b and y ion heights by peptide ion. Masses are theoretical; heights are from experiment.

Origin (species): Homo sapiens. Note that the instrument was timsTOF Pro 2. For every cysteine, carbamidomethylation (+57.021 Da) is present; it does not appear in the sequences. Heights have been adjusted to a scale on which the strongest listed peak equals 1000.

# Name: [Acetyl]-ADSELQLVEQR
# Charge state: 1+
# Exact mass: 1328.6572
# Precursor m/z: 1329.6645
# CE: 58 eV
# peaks
303.178 , 196 [y2]
432.220 , 1000 [y3]
445.157 , 196 [b4]
531.289 , 875 [y4]
558.241 , 196 [b5]
686.299 , 179 [b6]
799.383 , 393 [b7]
898.452 , 428 [b8]
1101.590 , 911 [y9]
1216.617 , 482 [y10]
$$$$

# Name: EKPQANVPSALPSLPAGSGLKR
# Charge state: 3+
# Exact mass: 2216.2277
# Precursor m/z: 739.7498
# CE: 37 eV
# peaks
432.732 , 168 [b8^2]
449.777 , 1000 [y9^2]
541.819 , 765 [y11^2]
568.309 , 386 [b11^2]
688.410 , 84 [y7]
725.922 , 580 [y15^2]
785.463 , 571 [y8]
1022.527 , 193 [b10]
1082.632 , 403 [y11]
1135.611 , 84 [b11]
$$$$

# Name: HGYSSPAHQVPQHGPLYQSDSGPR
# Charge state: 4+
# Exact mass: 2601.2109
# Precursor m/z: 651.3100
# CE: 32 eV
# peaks
329.193 , 290 [y3]
358.151 , 355 [b3]
416.225 , 804 [y4]
419.186 , 542 [b8^2]
483.215 , 458 [b9^2]
532.749 , 1000 [b10^2]
560.275 , 215 [y10^2]
588.786 , 243 [y11^2]
618.284 , 505 [y6]
645.305 , 271 [b12^2]
657.315 , 551 [y12^2]
700.305 , 580 [b7]
713.834 , 645 [b13^2]
746.343 , 533 [y7]
769.871 , 215 [y14^2]
837.364 , 458 [b8]
847.413 , 318 [b16^2]
909.406 , 467 [y8]
951.964 , 654 [y17^2]
965.422 , 290 [b9]
987.482 , 206 [y18^2]
1036.490 , 280 [b19^2]
1064.491 , 187 [b10]
1119.543 , 365 [y10]
1176.564 , 860 [y11]
1289.602 , 93 [b12]
1538.735 , 514 [y14]
$$$$

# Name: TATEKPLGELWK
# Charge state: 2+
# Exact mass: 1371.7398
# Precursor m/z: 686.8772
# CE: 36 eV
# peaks
274.140 , 692 [b3]
403.182 , 154 [b4]
446.276 , 615 [y3]
531.277 , 256 [b5]
628.330 , 269 [b6]
632.340 , 603 [y5]
745.424 , 321 [y6]
842.477 , 333 [y7]
927.478 , 385 [b9]
1040.562 , 1000 [b10]
1200.662 , 141 [y10]
1226.642 , 308 [b11]
$$$$

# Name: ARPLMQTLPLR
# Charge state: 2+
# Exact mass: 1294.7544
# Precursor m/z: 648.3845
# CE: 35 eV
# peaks
385.256 , 521 [y3]
498.340 , 447 [y4]
599.388 , 585 [y5]
697.381 , 128 [b6]
727.446 , 128 [y6]
798.429 , 149 [b7]
858.487 , 309 [y7]
911.513 , 298 [b8]
971.571 , 255 [y8]
1068.623 , 1000 [y9]
1121.650 , 330 [b10]
$$$$

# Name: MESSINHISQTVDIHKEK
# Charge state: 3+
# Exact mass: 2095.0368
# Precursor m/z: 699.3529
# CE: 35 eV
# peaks
276.155 , 325 [y2]
327.700 , 614 [y5^2]
404.250 , 133 [y3]
485.272 , 711 [y8^2]
500.232 , 650 [b9^2]
541.309 , 301 [y4]
592.817 , 747 [y10^2]
654.393 , 374 [y5]
664.319 , 650 [b12^2]
717.889 , 639 [y12^2]
769.420 , 1000 [y6]
774.910 , 988 [y13^2]
831.452 , 566 [y14^2]
868.489 , 928 [y7]
874.968 , 482 [y15^2]
910.952 , 253 [b16^2]
918.484 , 566 [y16^2]
969.536 , 133 [y8]
975.473 , 277 [b17^2]
983.005 , 723 [y17^2]
1184.627 , 458 [y10]
1297.711 , 289 [y11]
1555.742 , 120 [b14]
$$$$

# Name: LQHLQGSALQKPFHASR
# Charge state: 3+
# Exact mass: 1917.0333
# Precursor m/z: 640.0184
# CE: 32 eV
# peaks
242.150 , 985 [b2]
333.188 , 574 [y3]
357.688 , 956 [y6^2]
379.209 , 206 [b3]
470.247 , 662 [y4]
492.293 , 779 [b4]
577.825 , 1000 [y10^2]
617.315 , 147 [y5]
620.352 , 147 [b5]
649.852 , 603 [y12^2]
714.368 , 926 [y6]
764.405 , 735 [b7]
770.423 , 985 [y14^2]
835.442 , 412 [b8]
838.953 , 588 [y15^2]
842.463 , 500 [y7]
970.522 , 368 [y8]
1076.585 , 162 [b10]
$$$$

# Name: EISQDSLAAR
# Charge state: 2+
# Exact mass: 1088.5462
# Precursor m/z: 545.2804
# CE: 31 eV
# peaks
317.193 , 69 [y3]
430.277 , 145 [y4]
517.309 , 1000 [y5]
632.336 , 931 [y6]
760.395 , 255 [y7]
844.405 , 103 [b8]
847.427 , 359 [y8]
$$$$

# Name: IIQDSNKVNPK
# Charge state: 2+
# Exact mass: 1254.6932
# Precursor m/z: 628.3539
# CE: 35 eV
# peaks
557.293 , 268 [b5]
699.415 , 634 [y6]
786.447 , 488 [y7]
898.499 , 1000 [b8]
901.474 , 634 [y8]
1029.532 , 780 [y9]
$$$$

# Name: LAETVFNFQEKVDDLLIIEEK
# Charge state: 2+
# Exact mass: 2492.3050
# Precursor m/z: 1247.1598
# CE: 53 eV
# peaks
518.282 , 324 [y4]
631.366 , 284 [y5]
744.450 , 297 [y6]
857.534 , 757 [y7]
922.467 , 324 [b8]
972.561 , 1000 [y8]
1521.758 , 189 [b13]
1571.853 , 135 [y13]
1636.785 , 162 [b14]
$$$$

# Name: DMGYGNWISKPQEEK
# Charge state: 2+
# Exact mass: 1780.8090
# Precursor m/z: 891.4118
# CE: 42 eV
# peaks
247.075 , 184 [b2]
276.155 , 624 [y2]
304.096 , 369 [b3]
405.198 , 369 [y3]
467.159 , 496 [b4]
524.181 , 192 [b5]
533.257 , 333 [y4]
630.309 , 1000 [y5]
638.224 , 234 [b6]
758.404 , 270 [y6]
824.303 , 326 [b7]
845.436 , 433 [y7]
937.387 , 347 [b8]
958.520 , 199 [y8]
1024.419 , 347 [b9]
1144.600 , 255 [y9]
1152.514 , 78 [b10]
1258.643 , 284 [y10]
1315.664 , 433 [y11]
1478.727 , 199 [y12]
1506.668 , 163 [b13]
1535.749 , 170 [y13]
$$$$

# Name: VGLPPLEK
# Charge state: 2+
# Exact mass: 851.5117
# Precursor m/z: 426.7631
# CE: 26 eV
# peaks
270.181 , 178 [b3]
276.155 , 59 [y2]
389.239 , 287 [y3]
486.292 , 394 [y4]
583.345 , 1000 [y5]
696.429 , 163 [y6]
753.451 , 178 [y7]
$$$$

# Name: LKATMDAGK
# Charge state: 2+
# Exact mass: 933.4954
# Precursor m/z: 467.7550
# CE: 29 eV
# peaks
204.134 , 1000 [y2]
390.198 , 507 [y4]
521.239 , 338 [y5]
622.286 , 366 [y6]
693.324 , 451 [y7]
821.419 , 155 [y8]
$$$$